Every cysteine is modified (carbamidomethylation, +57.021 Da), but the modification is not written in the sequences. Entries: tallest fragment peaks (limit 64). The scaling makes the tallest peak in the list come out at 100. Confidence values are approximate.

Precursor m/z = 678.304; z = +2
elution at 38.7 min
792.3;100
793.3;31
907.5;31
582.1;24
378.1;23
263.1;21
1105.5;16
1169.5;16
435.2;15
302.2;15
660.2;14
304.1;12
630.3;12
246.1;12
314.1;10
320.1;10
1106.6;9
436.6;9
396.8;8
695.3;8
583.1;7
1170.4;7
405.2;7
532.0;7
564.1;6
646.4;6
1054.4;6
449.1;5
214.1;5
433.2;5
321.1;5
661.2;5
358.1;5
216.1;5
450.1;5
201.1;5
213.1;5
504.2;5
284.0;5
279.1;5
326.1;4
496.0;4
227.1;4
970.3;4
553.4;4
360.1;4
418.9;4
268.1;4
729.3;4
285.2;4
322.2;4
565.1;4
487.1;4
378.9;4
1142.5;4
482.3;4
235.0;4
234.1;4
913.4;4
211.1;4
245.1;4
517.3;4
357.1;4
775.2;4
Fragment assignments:
  284.0 b3-H2O
  302.2 b3
  304.1 y2
  396.8 y6(2+)
  435.2 y3
  449.1 b4
  582.1 y4
  583.1 y4 isotope
  695.3 y5
  792.3 y6
  793.3 y6 isotope
  907.5 y7
  1054.4 y8
  1169.5 y9
  1170.4 y9 isotope
Putative peptide: SVDM[Oxidation]DPIFMER
Confidence: high
Runners-up: none found
Modified residues: oxidation on M4
Share of listed intensity explained: 48%
Bond coverage: 8 of 10
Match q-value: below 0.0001
Observed mass: 1354.593 Da

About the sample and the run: Taxonomy: Bacillus subtilis subsp. subtilis NCIB 3610 = ATCC 6051 = DSM 10. Time-resolved study of metabolic remodeling during pellicle biofilm development in Bacillus subtilis, combining metabolomics, transcriptomics and proteomics. Biofilm cells were sampled at time points from 8 to 32 hours of growth; these runs are proteomic analyses of late biofilm time points. The sample: strain: NCIB 3610; material: pellicle biofilm cells; time: 32 h. Proteins were cut into peptides with trypsin. Fragmentation by HCD. Fragments were measured at unit resolution, so match them within 0.5 m/z.